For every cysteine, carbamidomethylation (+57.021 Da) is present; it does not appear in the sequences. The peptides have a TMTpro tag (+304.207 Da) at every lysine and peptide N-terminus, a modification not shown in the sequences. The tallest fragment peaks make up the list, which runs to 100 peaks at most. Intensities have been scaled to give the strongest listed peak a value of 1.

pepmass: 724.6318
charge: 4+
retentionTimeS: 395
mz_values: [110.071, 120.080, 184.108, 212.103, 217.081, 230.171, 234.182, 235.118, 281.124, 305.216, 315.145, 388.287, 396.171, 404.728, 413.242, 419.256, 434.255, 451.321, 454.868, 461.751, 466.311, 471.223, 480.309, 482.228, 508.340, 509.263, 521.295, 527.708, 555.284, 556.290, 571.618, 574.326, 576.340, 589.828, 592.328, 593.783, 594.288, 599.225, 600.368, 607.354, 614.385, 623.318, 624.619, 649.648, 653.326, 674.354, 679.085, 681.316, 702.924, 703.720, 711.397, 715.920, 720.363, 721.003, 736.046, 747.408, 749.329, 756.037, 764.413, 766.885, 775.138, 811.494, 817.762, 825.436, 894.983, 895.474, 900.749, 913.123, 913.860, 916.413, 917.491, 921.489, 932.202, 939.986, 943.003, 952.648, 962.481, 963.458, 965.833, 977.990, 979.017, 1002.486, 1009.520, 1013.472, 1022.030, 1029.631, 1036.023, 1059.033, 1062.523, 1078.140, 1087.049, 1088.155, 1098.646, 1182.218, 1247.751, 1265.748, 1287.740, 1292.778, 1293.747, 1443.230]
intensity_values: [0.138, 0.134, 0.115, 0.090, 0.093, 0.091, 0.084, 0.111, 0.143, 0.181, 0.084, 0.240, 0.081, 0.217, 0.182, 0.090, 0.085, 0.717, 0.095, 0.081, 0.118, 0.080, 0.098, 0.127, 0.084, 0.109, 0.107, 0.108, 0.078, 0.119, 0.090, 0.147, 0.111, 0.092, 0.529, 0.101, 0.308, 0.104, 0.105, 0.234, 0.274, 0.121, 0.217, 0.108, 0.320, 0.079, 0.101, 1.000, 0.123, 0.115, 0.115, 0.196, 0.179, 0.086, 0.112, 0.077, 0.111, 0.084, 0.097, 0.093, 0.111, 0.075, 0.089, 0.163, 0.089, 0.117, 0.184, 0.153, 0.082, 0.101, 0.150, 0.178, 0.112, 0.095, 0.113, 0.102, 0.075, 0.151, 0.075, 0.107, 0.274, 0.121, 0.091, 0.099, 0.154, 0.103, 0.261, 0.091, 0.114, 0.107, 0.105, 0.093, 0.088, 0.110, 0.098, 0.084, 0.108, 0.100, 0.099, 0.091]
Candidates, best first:
- ESAPGCGVWQRPVIDNPNYK (99%)
Modified residues: only the fixed ones; Molecular formula: C116[13C]14H201N31[15N]4O37S; Precursor error: -0.5 ppm; Matched intensity: 24%; Bonds covered: 10 of 19; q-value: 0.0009; From protein: Calnexin (CANX, P27824); Location: 361-380
Interpreted peaks:
  305.216 intact tag
  404.728 y4-NH3^2+
  413.242 y4^2+
  434.255 b1
  451.321 y1
  461.751 y5-NH3^2+
  521.295 b2
  592.328 b3
  614.385 y2
  711.397 y3-NH3
  766.885 b11^2+
  917.491 y12^2+
  921.489 b14^2+
  963.458 b7
  1036.023 b16^2+
  1062.523 b8

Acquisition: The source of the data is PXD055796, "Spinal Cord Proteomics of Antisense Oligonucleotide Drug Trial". The biological source of the sample is Homo sapiens. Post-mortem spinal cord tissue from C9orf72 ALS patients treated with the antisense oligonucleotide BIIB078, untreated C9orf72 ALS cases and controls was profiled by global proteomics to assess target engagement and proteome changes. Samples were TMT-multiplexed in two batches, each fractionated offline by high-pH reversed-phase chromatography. Digestion was done with trypsin. For these measurements the instrument was Orbitrap Astral and fragmentation was done by HCD.